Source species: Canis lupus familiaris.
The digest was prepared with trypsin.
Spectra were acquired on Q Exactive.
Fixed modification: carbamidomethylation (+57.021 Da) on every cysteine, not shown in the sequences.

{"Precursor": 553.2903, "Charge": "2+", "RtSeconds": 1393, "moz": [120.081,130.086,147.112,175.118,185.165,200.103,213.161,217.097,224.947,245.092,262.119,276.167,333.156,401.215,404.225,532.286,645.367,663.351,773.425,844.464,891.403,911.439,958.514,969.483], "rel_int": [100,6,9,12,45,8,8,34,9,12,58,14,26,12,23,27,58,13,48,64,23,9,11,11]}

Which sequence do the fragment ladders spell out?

With m/z 553.2903 and charge 2+, the precursor has a neutral mass of 1104.566 Da.

In the y series, reading runs from the C-terminus and begins at water plus a proton (19.018):
y1 175.118: +156.100 = R
y2 276.167: +101.049 = T
y3 404.225: +128.058 = Q
y4 532.286: +128.061 = Q
y5 645.367: +113.081 = L/I
y6 773.425: +128.058 = Q
y7 844.464: +71.039 = A
y8 958.514: +114.050 = N
Whole peptide (MH+) minus the last y ion: 147.06 = F

Reading from the N-terminal end, the b series starts at a proton (1.007):
b2 262.119: +261.112 = tentatively F + N, order unknown
b3 333.156: +71.037 = A

We match the spectrum to FNAQLQQTR, calculated mass 1104.568 Da. The steps do not tell L from I, so the letters chosen there are not shown by the ladders.

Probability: 0.99
Assignments:
imm(F)	120.081
y_1	175.118
internal AQ	200.103
b_2-NH3	245.092
b_2	262.119
y_2	276.167
b_3	333.156
y_3	404.225
y_4	532.286
y_5	645.367
y_6	773.425
y_7	844.464
y_8	958.514